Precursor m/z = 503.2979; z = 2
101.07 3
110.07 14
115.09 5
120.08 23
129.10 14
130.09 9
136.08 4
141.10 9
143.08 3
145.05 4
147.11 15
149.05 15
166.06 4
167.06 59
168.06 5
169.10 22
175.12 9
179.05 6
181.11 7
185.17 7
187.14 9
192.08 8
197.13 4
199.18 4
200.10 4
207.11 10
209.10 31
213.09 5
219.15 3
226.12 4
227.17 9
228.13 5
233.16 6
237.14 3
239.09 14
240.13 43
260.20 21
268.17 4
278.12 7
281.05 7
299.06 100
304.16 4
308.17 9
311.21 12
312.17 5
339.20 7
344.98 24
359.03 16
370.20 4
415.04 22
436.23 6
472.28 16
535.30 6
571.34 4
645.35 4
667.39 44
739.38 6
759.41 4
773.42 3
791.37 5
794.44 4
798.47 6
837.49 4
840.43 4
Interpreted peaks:
- y7, 667.39
- b3, 240.13
- b2, 169.10
- a4, 311.21
- a2, 141.10
- y1, 175.12
- b4, 339.20
- y3-NH3, 312.17
- y9, 837.49
Best match: PAAVPAVAPGR
Chance of being right: 0.30
Next best: anything else - 0.70

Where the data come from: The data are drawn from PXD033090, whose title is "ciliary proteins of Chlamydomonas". The sample was obtained from Chlamydomonas reinhardtii. Sample conditions: strain: 21gr (CC-1690, mt+); genotype: wild type; material: cilia. Proteolysis: trypsin. Note that the data were acquired on Q Exactive HF with HCD fragmentation.